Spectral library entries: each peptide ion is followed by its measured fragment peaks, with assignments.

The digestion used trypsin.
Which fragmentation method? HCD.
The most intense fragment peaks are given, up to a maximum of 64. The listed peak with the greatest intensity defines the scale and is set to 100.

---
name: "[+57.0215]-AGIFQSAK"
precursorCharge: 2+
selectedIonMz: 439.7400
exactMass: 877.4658
mzs: [70.066, 72.081, 74.061, 75.056, 84.045, 84.081, 86.060, 86.097, 87.056, 88.040, 98.097, 101.071, 102.055, 110.071, 113.071, 120.081, 129.102, 130.086, 131.081, 132.081, 136.076, 141.066, 141.102, 143.081, 143.118, 147.113, 155.118, 157.133, 158.092, 159.092, 159.112, 165.102, 167.093, 171.113, 171.149, 173.128, 175.119, 177.102, 183.112, 183.149, 185.165, 186.087, 186.121, 191.118, 193.097, 200.139, 201.123, 204.134, 218.150, 219.113, 226.155, 233.164, 254.148, 258.144, 276.133, 299.171, 305.181, 363.164, 415.229, 416.214, 433.240, 580.308, 693.391, 750.414]
intensities: [32, 37, 8, 4, 11, 23, 2, 95, 4, 3, 5, 100, 4, 11, 6, 50, 27, 10, 3, 3, 15, 9, 6, 2, 20, 16, 3, 3, 16, 3, 3, 3, 3, 3, 3, 16, 10, 7, 2, 3, 3, 36, 3, 5, 4, 4, 10, 6, 5, 3, 6, 3, 3, 3, 8, 4, 15, 2, 3, 4, 6, 25, 7, 11]
ann: [null, null, null, null, "imm(Q-NH3)", "imm(K-NH3)", null, "imm(L/I)", null, null, null, "a1", null, null, null, "imm(F)", "y1-H2O", "y1-NH3", null, null, null, null, null, null, "int(GI-CO)", "y1", null, null, "a2", null, null, null, null, "int(GI)", null, null, null, null, null, null, null, "b2", null, null, null, "y2-H2O", "y2-NH3", null, "y2", null, null, null, null, null, "int(FQ)", "b3", "y3", "int(FQS)", "y4-H2O", "y4-NH3", "y4", "y5", "y6", "y7"]
Certainty: 85%